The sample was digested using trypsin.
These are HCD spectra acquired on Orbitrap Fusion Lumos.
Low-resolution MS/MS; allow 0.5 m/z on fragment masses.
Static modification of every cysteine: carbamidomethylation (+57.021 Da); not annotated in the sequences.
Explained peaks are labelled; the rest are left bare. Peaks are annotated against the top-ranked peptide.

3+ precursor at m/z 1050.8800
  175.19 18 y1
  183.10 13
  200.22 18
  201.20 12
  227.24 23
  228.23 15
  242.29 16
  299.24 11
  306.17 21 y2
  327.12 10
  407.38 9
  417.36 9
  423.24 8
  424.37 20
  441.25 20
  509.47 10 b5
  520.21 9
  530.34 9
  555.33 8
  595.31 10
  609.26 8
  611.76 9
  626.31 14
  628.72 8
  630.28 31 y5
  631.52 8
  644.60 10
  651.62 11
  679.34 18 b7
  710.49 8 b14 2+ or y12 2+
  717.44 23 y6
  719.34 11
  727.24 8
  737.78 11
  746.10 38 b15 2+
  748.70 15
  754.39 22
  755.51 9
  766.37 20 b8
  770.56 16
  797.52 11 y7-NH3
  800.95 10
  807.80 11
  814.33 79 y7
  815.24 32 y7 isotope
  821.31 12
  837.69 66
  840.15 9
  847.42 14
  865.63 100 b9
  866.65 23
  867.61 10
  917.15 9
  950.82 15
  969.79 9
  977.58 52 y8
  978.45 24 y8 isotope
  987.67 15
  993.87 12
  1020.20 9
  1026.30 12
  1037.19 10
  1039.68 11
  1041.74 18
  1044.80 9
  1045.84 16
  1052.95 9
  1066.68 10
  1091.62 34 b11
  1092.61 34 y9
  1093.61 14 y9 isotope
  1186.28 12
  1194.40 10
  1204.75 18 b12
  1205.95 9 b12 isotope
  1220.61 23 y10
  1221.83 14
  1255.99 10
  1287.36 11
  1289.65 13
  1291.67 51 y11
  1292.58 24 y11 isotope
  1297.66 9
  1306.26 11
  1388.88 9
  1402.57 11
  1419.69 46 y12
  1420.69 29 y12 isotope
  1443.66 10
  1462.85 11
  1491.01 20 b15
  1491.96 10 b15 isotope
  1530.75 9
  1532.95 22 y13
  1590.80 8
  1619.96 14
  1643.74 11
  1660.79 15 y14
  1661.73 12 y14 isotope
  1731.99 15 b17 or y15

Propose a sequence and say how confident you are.
RPVVGAVSVPELTNAQLQAQDYPSPNIMR
Posterior probability: 0.99

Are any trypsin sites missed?
Count: 0.

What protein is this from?
Tyrosine-protein phosphatase non-receptor type 21 (PTPN21, Q16825, Homo sapiens), residues 531 to 559.

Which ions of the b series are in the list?
b5, b7, b8, b9, b11, b12 and b15.